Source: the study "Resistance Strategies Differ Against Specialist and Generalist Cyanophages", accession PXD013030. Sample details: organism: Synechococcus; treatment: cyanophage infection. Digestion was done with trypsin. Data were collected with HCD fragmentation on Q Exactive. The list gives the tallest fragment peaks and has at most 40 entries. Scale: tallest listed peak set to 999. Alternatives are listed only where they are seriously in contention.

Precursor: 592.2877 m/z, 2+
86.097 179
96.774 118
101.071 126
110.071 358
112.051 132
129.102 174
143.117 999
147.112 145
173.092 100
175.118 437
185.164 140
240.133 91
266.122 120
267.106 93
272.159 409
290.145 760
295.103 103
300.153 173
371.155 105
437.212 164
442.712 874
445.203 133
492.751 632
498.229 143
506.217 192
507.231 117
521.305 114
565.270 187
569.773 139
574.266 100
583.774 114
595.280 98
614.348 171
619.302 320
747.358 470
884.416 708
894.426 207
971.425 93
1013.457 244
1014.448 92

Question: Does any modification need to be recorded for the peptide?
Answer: Yes; carbamidomethylation on the N-terminus.

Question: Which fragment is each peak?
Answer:
ion	m/z
y1+ +R	175.118
y2+ +D	290.145
y4+ +TD	506.217
y5+ +I	619.302
y6+ +Q	747.358
y7+ +H	884.416
y7++	442.712
y8+ +E	1013.457
y8++	507.231
b2+ +(cam)-IE	300.153
b3+ +H	437.212
b4+ +Q	565.270
b7+ +ITD	894.426
y8-H2O++	498.229
a1+	143.117
a2+	272.159
precursor-NH3++	583.774
HQ internal	266.122
EH internal	267.106
imm(L/I)	86.097
imm(Q)	101.071
imm(H)	110.071

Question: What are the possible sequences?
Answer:
1. (cam)-IEHQITDDR (good)

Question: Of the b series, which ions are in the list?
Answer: b2, b3, b4 and b7.

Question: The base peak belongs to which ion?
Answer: m/z 143.117 is identified as a1+, representing the first residue (I), charge 1+, minus CO.

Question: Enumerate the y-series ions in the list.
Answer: y1, y2, y4, y5, y6, y7 and y8.

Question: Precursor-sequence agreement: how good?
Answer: Compared with the calculated m/z (592.2887), the error amounts to -1.7 ppm.